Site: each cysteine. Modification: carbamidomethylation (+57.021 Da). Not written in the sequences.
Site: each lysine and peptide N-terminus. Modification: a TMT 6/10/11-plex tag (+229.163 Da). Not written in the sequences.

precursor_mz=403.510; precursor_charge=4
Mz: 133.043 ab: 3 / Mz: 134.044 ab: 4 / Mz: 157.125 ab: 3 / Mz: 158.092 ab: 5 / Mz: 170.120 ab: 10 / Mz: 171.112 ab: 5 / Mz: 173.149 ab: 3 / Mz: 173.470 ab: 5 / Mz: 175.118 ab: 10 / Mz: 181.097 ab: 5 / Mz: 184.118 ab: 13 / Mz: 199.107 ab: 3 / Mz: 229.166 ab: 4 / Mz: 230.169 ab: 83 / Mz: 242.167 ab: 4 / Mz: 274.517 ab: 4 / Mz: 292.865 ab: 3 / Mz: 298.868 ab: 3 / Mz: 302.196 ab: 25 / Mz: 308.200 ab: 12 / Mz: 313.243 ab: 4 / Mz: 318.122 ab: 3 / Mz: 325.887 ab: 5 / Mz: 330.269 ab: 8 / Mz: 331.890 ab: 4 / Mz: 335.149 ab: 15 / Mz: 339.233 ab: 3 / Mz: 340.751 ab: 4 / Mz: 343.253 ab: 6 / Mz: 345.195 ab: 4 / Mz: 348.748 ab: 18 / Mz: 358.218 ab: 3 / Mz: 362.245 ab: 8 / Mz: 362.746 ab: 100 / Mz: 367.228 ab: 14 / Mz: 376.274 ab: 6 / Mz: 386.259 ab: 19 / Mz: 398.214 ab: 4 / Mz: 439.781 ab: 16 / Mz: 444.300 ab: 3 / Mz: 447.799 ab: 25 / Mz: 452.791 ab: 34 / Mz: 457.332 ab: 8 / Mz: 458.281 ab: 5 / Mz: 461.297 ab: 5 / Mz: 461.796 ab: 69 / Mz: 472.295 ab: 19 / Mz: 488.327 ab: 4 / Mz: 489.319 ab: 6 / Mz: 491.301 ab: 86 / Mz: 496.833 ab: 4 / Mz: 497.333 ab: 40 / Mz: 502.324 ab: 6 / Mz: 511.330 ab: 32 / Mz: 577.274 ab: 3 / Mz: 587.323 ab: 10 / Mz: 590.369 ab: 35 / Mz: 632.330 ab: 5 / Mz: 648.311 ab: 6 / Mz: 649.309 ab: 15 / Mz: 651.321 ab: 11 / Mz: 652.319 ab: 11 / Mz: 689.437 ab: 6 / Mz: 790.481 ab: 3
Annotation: {"134.04": "y1", "491.30": "y2", "590.37": "y3", "689.44": "y4", "790.48": "y5", "367.23": "b1", "184.12": "b1++", "362.75": "b2++", "242.17": "b2+++", "274.52": "b3+++", "461.80": "b4++", "308.20": "b4+++", "511.33": "b5++", "452.79": "b4-H2O++", "502.32": "b5-H2O++", "339.23": "a1", "171.11": "int(PT-CO)", "181.10": "int(PT-H2O)", "199.11": "int(PT)", "457.33": "int(VK)", "230.17": "whole tag"}
Peptide call: HKPTVVKD 99%
Molecular formula: C65[13C]12H130N15[15N]3O18 | Monoisotopic mass: 1610.0124 Da | Explained intensity: 59% | Cleavages seen: 7 of 7 | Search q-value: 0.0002 | Protein match: Mitochondrial ribosomal protein s24-like protein (CTHT_0010550, G0S0M5) | Precursor neutral mass: 1610.011 Da

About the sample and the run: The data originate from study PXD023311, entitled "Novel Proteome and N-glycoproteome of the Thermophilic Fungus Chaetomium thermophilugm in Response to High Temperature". The sample material stems from Thermochaetoides thermophila. The sample: strain: CGMCC 3.17990; material: mycelium; medium: CCM medium; time: 3 days growth; temperature: 30, 50 and 55 °C mixed in one TMT set; fraction: 14. The enzyme used for digestion was trypsin. Peptides were fragmented with HCD and the spectra were recorded on Q Exactive Plus.